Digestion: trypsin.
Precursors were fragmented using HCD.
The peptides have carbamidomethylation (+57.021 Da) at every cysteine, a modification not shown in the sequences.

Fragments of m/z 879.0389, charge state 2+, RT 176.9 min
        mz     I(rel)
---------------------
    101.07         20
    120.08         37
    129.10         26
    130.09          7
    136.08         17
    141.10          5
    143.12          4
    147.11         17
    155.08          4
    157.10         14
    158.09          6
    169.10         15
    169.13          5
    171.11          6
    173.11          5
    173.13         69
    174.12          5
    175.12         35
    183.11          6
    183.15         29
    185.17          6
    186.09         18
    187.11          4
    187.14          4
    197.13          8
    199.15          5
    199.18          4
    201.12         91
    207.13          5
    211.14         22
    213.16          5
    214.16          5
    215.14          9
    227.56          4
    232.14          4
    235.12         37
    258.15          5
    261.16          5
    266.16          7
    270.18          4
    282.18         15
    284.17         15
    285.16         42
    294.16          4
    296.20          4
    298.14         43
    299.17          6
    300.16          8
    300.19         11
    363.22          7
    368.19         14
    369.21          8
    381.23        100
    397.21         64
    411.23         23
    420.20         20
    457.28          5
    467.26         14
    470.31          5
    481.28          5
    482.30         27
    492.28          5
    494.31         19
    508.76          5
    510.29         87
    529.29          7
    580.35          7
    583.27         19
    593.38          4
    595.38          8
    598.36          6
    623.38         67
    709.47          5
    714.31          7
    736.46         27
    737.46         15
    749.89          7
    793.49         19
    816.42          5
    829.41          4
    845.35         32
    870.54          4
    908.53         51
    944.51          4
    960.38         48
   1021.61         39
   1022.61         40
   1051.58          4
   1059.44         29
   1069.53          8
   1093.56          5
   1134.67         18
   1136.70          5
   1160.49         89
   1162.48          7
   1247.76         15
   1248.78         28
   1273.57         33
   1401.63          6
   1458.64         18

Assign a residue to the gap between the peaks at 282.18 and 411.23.
Here the gap is 129.05, a match for glutamate (E) with its residue mass of 129.04.

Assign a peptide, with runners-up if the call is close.
IPAEVLILN[Deamidated]SIVLPHK (99%)

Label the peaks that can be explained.
ion	m/z
y1-H2O	129.10
y1-NH3	130.09
y1	147.11
a2	183.15
b2	211.14
y2-H2O	266.16
b3	282.18
y2	284.17
int PAE	298.14
int AEV	300.16
int SIV	300.19
y3-H2O	363.22
y3	381.23
int PAEV	397.21
b4	411.23
a5	482.30
b5-H2O	492.28
y4	494.31
b5	510.29
y5	593.38
a6	595.38
b6	623.38
b7	736.46
y7	793.49
y8	908.53
y9	1021.61
y9+i	1022.61

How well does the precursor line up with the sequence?
Error in ppm: +7.6 (calculated m/z 879.0322).

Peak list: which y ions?
y1, y2, y3, y4, y5, y7, y8 and y9.

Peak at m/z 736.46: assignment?
m/z 736.46 is identified as b7, representing the first 7 residues (IPAEVLI), charge 1+.

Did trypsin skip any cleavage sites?
Zero.